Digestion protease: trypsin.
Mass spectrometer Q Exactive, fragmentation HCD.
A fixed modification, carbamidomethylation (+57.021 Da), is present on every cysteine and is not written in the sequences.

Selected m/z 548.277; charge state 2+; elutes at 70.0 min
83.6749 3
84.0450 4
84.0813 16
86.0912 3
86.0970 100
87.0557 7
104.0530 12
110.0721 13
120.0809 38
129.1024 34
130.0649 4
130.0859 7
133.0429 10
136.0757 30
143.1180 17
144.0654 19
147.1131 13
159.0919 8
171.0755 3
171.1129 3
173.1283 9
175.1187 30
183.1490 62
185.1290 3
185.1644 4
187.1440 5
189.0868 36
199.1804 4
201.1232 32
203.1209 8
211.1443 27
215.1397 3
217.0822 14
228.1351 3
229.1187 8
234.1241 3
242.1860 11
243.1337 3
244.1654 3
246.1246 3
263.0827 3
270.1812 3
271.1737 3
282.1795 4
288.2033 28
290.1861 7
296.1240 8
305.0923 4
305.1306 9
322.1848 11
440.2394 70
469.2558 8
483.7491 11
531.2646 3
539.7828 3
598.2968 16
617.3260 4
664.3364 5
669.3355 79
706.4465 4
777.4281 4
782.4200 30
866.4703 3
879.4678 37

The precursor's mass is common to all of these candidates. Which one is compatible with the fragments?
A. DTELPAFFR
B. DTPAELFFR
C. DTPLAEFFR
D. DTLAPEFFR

Candidate C.

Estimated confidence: 0.99
Identified fragments: immonium E-18 = 84.0450 | immonium L/I = 86.0970 | immonium F = 120.0809 | y1 = 175.1187 | PL-28 internal = 183.1490 | LA internal = 185.1290 | a2 = 189.0868 | PL internal = 211.1443 | b2 = 217.0822 | PLA internal = 282.1795 | b3-18 = 296.1240 | y2 = 322.1848 | y7^2 = 440.2394 | y3 = 469.2558 | y4 = 598.2968 | y5 = 669.3355 | y6 = 782.4200 | y7 = 879.4678